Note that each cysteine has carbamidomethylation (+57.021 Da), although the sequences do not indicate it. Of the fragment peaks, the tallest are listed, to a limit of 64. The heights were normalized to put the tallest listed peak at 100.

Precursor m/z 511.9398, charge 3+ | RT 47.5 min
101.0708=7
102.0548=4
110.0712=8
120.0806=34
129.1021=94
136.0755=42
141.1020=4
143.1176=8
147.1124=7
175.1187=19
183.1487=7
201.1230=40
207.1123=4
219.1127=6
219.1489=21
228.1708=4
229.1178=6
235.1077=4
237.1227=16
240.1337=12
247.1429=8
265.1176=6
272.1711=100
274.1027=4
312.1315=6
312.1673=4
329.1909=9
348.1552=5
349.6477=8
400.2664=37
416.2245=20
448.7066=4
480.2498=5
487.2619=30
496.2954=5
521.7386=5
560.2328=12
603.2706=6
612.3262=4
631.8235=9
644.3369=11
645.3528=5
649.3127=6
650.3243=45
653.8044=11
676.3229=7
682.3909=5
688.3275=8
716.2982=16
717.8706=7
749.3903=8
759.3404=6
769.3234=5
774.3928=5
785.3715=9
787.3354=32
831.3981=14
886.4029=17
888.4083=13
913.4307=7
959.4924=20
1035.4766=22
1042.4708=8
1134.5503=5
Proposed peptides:
1) VFAEKPAEFDPRK [0.85]
2) something else [0.15]
Modifications: none
Precursor mass error: -0.8 ppm
Matched intensity: 27%
Neutral mass: 1532.798 Da
Assignments: immonium E (102.0548), immonium F (120.0806), y1-18 (129.1021), y1 (147.1124), a2 (219.1489), b2 (247.1429), y3 (400.2664), y8^2 (480.2498), y11^2 (644.3369), y12^2 (717.8706), y8 (959.4924), b10 (1134.5503)
Probably mixed in: HFDGTTGAVYASPGR (3+, m/z 512.58): y1 (175.1187), y3 (329.1909), y4 (416.2245), y5 (487.2619), y6 (650.3243), b7 (716.2982), y7 (749.3903), b8 (787.3354), b9 (886.4029)

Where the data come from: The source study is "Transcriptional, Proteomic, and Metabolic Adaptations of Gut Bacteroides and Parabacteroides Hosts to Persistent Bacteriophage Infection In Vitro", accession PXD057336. enzyme=trypsin. Instrument: Orbitrap Exploris 480; fragmentation: HCD.